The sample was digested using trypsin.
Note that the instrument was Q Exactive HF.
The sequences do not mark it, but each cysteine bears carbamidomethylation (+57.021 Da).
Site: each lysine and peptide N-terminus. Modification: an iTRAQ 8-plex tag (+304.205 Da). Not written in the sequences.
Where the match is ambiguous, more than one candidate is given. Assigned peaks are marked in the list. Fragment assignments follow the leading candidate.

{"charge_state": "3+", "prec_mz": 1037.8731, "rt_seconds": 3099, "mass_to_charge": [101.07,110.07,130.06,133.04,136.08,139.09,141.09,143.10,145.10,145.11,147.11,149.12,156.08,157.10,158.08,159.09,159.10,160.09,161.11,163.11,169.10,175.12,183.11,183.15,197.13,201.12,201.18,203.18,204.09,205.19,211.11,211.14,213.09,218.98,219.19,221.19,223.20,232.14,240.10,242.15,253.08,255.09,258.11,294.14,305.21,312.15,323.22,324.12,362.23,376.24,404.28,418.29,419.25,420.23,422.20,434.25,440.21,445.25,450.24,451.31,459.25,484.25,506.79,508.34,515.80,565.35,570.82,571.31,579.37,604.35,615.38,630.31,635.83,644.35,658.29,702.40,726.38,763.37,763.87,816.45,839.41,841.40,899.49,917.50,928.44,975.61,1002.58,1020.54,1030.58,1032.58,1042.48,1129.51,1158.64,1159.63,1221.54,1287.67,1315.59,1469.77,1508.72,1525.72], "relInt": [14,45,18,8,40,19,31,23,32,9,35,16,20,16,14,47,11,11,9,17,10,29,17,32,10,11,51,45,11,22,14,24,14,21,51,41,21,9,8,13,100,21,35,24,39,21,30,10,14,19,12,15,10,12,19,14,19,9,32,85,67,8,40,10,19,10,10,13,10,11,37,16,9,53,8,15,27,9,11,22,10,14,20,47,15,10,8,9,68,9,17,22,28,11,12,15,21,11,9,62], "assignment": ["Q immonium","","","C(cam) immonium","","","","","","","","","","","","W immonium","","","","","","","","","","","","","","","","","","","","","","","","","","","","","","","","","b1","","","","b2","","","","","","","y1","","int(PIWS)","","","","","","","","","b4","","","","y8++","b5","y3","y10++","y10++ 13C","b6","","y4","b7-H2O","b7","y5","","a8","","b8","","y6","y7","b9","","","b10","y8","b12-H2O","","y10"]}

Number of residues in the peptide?
The peptide is 23 residues long.

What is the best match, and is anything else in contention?
1. GGPVSNTLQEVTVPIWSNSDCDK: 99%

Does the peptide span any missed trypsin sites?
Count: 0.